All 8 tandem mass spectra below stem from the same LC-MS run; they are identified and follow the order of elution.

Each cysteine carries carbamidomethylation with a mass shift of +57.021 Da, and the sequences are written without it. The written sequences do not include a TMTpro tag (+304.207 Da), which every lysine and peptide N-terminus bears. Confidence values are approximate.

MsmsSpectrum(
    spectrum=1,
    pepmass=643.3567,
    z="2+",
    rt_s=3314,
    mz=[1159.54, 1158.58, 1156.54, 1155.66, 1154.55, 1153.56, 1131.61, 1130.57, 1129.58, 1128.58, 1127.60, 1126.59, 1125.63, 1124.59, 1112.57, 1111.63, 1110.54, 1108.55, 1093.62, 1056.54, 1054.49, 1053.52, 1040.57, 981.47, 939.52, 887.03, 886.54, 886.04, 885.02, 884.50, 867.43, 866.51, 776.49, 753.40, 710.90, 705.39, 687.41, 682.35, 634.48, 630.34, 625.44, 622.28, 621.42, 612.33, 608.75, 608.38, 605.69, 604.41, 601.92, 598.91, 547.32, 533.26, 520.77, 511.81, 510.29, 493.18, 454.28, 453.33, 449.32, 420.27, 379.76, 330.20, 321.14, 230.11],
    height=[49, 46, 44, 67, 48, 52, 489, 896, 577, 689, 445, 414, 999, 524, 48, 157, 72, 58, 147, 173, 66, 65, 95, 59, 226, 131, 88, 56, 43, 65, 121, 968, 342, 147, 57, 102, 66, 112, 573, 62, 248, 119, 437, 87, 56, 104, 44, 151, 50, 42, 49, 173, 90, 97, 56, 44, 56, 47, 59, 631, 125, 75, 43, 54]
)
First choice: DLATAYTAR (confidence 99%)
Mods: only the fixed ones
Calculated mass: 1284.6999 Da
Matched intensity: 34%
Bonds covered: 8 of 8
Order not fixed by the main ion series: none
Peak identities:
- 866.51: y(8)
- 420.27: b(1)
- 634.48: prec-H2O^2
- 776.49: b(5)
- 939.52: b(6)
- 533.26: b(2)
- 1111.63: b(8)
- 604.41: b(3)
- 753.40: y(7)
- 1093.62: b(8)-H2O
- 867.43: y(8) isotope
- 682.35: y(6)
- 705.39: b(4)
- 1040.57: b(7)
- 330.20: y(3)-NH3
- 687.41: b(4)-H2O
- 510.29: y(4)
- 1112.57: b(8) isotope
- 493.18: y(4)-NH3

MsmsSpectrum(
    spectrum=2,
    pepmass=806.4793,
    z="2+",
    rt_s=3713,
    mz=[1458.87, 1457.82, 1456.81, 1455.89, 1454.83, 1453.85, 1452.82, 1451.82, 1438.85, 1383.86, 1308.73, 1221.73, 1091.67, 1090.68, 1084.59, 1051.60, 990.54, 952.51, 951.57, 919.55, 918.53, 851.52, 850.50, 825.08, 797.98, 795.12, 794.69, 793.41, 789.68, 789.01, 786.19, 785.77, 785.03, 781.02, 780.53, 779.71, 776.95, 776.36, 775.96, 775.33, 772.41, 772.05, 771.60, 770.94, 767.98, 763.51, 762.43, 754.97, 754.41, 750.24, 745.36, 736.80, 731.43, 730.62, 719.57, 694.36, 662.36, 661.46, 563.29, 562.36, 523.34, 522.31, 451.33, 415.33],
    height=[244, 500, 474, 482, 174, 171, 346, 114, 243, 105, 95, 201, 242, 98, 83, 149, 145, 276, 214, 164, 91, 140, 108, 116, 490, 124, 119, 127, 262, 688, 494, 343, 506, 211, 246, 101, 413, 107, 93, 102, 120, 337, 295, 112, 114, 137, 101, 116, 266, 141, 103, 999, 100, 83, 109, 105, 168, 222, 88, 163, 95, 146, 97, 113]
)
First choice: SGLVTGVATPLHR (confidence 90%)
Mods: only the fixed ones
Calculated mass: 1610.9429 Da
Matched intensity: 10%
Bonds covered: 6 of 12
Source protein: ComA operon protein 2 (KY5_1961, A0A291Q5J0)
Order not fixed by the main ion series: S1-L3, A8-T9, P10-R13
Peak identities:
- 661.46: b(4)
- 951.57: y(9)
- 562.36: b(3)
- 522.31: y(4)
- 793.41: y(7)
- 850.50: y(8)
- 694.36: y(6)
- 762.43: b(5)
- 1090.68: b(9)
- 918.53: b(7)

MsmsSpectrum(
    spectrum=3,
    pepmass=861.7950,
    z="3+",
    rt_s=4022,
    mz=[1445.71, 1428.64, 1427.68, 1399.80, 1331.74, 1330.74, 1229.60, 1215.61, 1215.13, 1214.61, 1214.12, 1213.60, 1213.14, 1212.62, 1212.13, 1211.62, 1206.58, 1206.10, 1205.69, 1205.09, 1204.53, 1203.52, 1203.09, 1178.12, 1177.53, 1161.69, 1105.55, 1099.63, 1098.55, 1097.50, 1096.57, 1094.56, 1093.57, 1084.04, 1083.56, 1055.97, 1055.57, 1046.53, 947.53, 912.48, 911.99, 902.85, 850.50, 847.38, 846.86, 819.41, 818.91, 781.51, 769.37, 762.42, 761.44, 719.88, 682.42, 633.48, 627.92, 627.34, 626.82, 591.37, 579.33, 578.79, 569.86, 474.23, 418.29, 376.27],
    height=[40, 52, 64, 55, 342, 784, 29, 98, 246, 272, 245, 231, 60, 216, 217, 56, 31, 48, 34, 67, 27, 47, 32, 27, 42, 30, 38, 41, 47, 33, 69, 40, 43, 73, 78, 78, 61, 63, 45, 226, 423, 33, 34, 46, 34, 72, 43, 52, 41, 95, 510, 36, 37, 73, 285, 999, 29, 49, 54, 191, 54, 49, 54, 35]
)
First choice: LTYVSNRDGQVVADGTEVISR (confidence 99%)
Mods: only the fixed ones
Calculated mass: 2582.3625 Da
Matched intensity: 49%
Bonds covered: 11 of 20
Source protein: Malonyl CoA-acyl carrier protein transacylase (KY5_2465, A0A291Q7L2)
Order not fixed by the main ion series: T2-Y3, S5-R7, G9-Q10, A13-D14, G15-E17, V18-I19, S20-R21
Peak identities:
- 627.34: b(8)^2
- 1330.74: y(13)
- 761.44: y(7)
- 911.99: b(14)^2
- 1331.74: y(13) isotope
- 762.42: y(7) isotope
- 1083.56: y(20)^2
- 1046.53: y(10)
- 1055.57: b(17)^2
- 569.86: b(7)^2
- 418.29: b(1)
- 781.51: b(4)
- 947.53: y(9)
- 1445.71: y(14)
- 682.42: b(3)
- 719.88: b(10)^2
- 850.50: b(5)-H2O
- 1161.69: b(19)^2

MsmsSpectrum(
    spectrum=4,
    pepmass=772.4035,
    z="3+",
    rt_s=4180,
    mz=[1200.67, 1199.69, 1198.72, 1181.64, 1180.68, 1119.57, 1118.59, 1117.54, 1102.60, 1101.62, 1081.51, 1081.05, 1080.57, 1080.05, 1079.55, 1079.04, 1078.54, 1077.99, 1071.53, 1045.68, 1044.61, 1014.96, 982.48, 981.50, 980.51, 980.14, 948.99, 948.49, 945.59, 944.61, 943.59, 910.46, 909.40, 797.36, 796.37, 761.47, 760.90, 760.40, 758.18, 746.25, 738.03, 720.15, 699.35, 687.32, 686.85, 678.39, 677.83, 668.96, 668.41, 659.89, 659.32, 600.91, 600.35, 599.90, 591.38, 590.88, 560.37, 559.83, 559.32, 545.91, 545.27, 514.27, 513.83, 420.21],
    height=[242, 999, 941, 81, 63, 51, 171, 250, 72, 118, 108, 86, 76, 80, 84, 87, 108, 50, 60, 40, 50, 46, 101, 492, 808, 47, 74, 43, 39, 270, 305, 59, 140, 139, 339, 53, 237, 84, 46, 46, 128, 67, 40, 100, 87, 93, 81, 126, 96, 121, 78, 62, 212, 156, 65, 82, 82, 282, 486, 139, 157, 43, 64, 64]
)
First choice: DTCDLAHPGTPSSSIALLR (confidence 99%)
Mods: only the fixed ones
Calculated mass: 2314.1912 Da
Matched intensity: 56%
Bonds covered: 9 of 18
Source protein: Uncharacterized protein (KY5_0694c, A0A291Q287)
Order not fixed by the main ion series: T2-C3, P11-R19
Peak identities:
- 1198.72: y(12)
- 980.51: b(6)
- 981.50: b(6) isotope
- 559.32: b(7)^2
- 796.37: b(4)
- 943.59: y(9)
- 1117.54: b(7)
- 760.90: y(15)^2
- 1118.59: b(7) isotope
- 599.90: y(12)^2
- 909.40: b(5)
- 797.36: b(4) isotope
- 545.91: y(16)^3
- 1101.62: y(11)
- 687.32: b(10)^2
- 668.41: y(13)^2
- 590.88: y(12)-H2O^2
- 1181.64: y(12)-NH3
- 677.83: b(10)-H2O^2
- 1102.60: y(11) isotope
- 513.83: y(10)-H2O^2
- 420.21: b(1)
- 1180.68: y(12)-H2O
- 910.46: b(5) isotope
- 1044.61: y(10)
- 948.49: y(18)^2
- 1045.68: y(10) isotope

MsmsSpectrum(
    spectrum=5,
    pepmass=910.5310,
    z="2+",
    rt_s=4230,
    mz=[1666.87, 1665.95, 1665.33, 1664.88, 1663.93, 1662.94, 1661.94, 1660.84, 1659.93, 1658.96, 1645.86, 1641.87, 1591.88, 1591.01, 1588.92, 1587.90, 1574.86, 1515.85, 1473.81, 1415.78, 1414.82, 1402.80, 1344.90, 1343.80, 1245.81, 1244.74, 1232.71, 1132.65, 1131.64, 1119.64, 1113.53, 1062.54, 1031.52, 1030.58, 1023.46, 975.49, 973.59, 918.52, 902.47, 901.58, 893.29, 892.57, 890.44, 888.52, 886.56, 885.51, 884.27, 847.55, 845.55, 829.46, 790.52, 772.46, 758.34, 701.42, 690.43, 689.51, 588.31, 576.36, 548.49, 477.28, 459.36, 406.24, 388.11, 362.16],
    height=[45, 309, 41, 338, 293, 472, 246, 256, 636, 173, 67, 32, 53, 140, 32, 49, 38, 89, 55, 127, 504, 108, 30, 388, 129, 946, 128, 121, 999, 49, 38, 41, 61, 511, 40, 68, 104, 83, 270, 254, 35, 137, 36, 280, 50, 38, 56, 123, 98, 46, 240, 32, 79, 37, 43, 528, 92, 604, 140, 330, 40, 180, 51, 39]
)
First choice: TAVITGAGSGIGLATAR (confidence 99%)
Mods: only the fixed ones
Calculated mass: 1819.0488 Da
Matched intensity: 66%
Bonds covered: 15 of 16
Order not fixed by the main ion series: G12-L13
Peak identities:
- 1131.64: y(13)
- 1244.74: y(14)
- 576.36: b(3)
- 689.51: b(4)
- 1030.58: y(12)
- 1414.82: y(16)
- 1343.80: y(15)
- 477.28: b(2)
- 902.47: y(10)
- 901.58: prec-H2O^2
- 790.52: b(5)
- 406.24: b(1)
- 548.49: a(3)
- 1245.81: y(14) isotope
- 1232.71: b(11)
- 1415.78: y(16) isotope
- 847.55: b(6)
- 1132.65: y(13) isotope
- 1402.80: b(13)
- 973.59: y(11)
- 845.55: y(9)
- 588.31: y(6)
- 918.52: b(7)
- 758.34: y(8)
- 975.49: b(8)
- 1645.86: b(16)
- 1031.52: y(12) isotope
- 1473.81: b(14)
- 1119.64: b(10)
- 829.46: b(6)-H2O
- 690.43: b(4) isotope
- 1062.54: b(9)
- 459.36: b(2)-H2O
- 1574.86: b(15)
- 1113.53: y(13)-H2O
- 701.42: y(7)
- 890.44: a(7)
- 772.46: b(5)-H2O
- 1344.90: y(15) isotope

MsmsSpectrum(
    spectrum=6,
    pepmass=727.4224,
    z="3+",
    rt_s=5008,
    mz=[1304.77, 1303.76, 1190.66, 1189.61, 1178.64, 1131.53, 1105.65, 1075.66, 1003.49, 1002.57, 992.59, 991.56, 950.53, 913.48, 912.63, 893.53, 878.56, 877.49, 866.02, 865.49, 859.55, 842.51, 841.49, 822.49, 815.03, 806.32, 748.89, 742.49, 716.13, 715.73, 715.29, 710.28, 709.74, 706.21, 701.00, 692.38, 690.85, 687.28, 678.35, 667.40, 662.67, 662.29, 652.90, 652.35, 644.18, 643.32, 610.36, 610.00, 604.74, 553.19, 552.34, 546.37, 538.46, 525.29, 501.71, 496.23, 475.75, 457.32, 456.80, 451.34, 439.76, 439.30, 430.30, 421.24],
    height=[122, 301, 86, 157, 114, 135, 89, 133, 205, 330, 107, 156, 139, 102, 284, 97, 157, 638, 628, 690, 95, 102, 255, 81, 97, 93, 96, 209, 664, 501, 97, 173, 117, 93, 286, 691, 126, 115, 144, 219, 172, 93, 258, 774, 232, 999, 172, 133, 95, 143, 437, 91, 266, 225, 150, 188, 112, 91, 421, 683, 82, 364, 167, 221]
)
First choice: AGLPVVAYNNPLDTK (confidence 99%)
Mods: only the fixed ones
Calculated mass: 2179.2498 Da
Matched intensity: 56%
Bonds covered: 12 of 14
Source protein: 1-pyrroline-4-hydroxy-2-carboxylate deaminase (KY5_6954c, A0A291QK70)
Order not fixed by the main ion series: A1-L3
Peak identities:
- 643.32: b(4)
- 652.35: b(10)^2
- 865.49: b(14)^2
- 451.34: y(1)
- 877.49: y(5)
- 552.34: y(2)
- 456.80: b(7)^2
- 439.30: y(5)^2
- 1303.76: b(10)
- 701.00: b(11)^2
- 912.63: b(7)
- 538.46: b(8)^2
- 841.49: b(6)
- 644.18: b(4) isotope
- 667.40: y(3)
- 742.49: b(5)
- 878.56: y(5) isotope
- 1189.61: b(9)
- 991.56: y(6)
- 553.19: y(2) isotope
- 1075.66: b(8)
- 1304.77: b(10) isotope
- 992.59: y(6) isotope
- 842.51: b(6) isotope
- 913.48: b(7) isotope
- 815.03: b(13)^2
- 859.55: y(5)-H2O
- 546.37: b(3)
- 1105.65: y(7)
- 1190.66: b(9) isotope

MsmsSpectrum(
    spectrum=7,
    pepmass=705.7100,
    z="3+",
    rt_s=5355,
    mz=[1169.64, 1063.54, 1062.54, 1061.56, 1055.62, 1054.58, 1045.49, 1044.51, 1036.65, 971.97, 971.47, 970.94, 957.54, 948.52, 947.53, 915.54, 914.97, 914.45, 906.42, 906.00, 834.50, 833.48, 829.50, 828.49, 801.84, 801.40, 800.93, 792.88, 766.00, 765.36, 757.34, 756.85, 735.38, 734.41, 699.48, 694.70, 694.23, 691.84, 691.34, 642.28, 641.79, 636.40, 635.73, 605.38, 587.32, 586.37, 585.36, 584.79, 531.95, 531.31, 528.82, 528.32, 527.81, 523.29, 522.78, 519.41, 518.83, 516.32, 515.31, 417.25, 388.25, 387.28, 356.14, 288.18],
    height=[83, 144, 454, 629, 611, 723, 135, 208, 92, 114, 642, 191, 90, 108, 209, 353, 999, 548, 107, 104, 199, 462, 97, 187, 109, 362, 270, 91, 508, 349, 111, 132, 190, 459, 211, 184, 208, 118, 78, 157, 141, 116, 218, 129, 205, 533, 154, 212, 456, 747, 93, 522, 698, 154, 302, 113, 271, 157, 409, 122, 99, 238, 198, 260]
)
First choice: NWEVNNPEELAQVLR (confidence 99%)
Mods: only the fixed ones
Calculated mass: 2114.1081 Da
Matched intensity: 57%
Bonds covered: 13 of 14
Source protein: Catalase-peroxidase (katG, A0A291Q0V3)
Order not fixed by the main ion series: N1-W2
Peak identities:
- 1054.58: y(9)
- 527.81: y(9)^2
- 971.47: b(14)^2
- 1061.56: b(6)
- 1055.62: y(9) isotope
- 914.45: b(13)^2
- 586.37: y(5)
- 833.48: b(4)
- 734.41: b(3)
- 1062.54: b(6) isotope
- 515.31: y(4)
- 765.36: b(10)^2
- 518.83: y(9)-H2O^2
- 800.93: b(11)^2
- 288.18: y(2)
- 387.28: y(3)
- 584.79: y(10)^2
- 699.48: y(6)
- 947.53: b(5)
- 1044.51: b(6)-NH3
- 834.50: b(4) isotope
- 735.38: b(3) isotope
- 828.49: y(7)
- 516.32: y(4) isotope
- 641.79: y(11)^2
- 1045.49: b(6)-NH3 isotope
- 605.38: b(2)
- 691.84: y(12)^2
- 948.52: b(5) isotope
- 829.50: y(7) isotope
- 957.54: y(8)

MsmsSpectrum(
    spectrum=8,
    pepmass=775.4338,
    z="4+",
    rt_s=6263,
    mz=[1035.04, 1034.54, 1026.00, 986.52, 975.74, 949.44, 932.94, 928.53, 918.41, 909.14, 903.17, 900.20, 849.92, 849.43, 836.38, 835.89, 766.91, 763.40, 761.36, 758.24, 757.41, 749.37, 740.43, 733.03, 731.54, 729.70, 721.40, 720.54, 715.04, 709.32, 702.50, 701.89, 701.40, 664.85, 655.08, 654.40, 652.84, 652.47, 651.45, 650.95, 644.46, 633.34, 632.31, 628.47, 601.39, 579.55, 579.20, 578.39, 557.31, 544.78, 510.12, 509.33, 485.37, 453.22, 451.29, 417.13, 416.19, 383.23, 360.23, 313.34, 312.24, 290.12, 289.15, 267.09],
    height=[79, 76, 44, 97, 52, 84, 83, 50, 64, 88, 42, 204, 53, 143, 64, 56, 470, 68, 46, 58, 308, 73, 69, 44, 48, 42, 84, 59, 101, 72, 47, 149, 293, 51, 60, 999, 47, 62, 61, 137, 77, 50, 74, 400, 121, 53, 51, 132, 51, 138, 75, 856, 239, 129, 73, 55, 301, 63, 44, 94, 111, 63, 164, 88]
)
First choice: AVATLAEAGLVTGVITQNVDGLQQAAGAR (confidence 90%)
Mods: only the fixed ones
Calculated mass: 3097.7056 Da
Matched intensity: 21%
Bonds covered: 9 of 28
Source protein: NAD-dependent protein deacetylase (cobB, A0A291QMQ3)
Order not fixed by the main ion series: A1-A6, E7-A8, G13-I15, T16-V19, D20-L22, Q23-R29
Peak identities:
- 416.19: b(6)^2
- 701.40: y(7)
- 900.20: y(18)^2
- 849.43: y(17)^2
- 544.78: b(9)^2
- 650.95: b(11)^2
- 601.39: b(10)^2
- 715.04: y(14)^2
- 986.52: y(10)
- 949.44: y(19)^2
- 1034.54: y(21)^2

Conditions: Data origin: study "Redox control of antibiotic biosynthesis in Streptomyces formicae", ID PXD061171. Source organism: Streptomyces formicae. Recorded for this sample: material: whole-cell biomass; medium: SFM agar; time: 5 days growth. Protein digestion was performed with trypsin. The peptide ions were fragmented by CID; the mass spectrometer was Orbitrap Eclipse. Fragment tolerance: 0.5 m/z.